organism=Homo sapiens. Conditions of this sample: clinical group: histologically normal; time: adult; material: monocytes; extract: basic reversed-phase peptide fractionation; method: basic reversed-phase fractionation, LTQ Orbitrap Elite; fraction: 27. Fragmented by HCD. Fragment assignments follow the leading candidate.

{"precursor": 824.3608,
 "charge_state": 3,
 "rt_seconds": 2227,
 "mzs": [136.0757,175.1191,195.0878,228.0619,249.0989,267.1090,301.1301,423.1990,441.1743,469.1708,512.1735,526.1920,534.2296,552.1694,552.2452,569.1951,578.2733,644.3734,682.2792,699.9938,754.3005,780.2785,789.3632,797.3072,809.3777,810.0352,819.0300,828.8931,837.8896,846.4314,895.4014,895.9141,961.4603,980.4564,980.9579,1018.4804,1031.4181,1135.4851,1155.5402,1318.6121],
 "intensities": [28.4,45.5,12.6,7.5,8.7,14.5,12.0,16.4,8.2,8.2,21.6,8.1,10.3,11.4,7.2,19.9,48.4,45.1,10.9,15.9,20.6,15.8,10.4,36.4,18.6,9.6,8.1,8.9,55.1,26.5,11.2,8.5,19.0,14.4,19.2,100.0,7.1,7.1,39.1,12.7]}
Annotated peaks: 175.1191 (y1 +R), 644.3734 (y5), 846.4314 (y7 +SD), 961.4603 (y8 +D), 1018.4804 (y9 +G), 1155.5402 (y10 +H), 578.2733 (y10^2), 1318.6121 (y11 +Y), 789.3632 (y14^2 +TGT), 837.8896 (y15^2 +P), 895.4014 (y16^2 +D), 980.4564 (y18^2 +GI), 512.1735 (b4), 569.1951 (b5 +G), 682.2792 (b6 +I), 797.3072 (b7 +D), 228.0619 (b2-H2O), 195.0878 (int. HG), 249.0989 (int. EH-H2O), 267.1090 (int. EH), 301.1301 (int. YH), 423.1990 (int. HGID), 136.0757 (Imm-Y), 980.9579 (y18^2+i)
Assignment: (+43.01)-SDEHGIDPTGTYHGDSDLQLDR
Estimated confidence: 0.99
Elemental formula: C101H151N31O42
Share of listed intensity explained: 79%
Protein match: Tubulin beta chain (TUBB, P07437)
Location: 25-46
Taxon: Homo sapiens
Precursor neutral mass: 2470.061 Da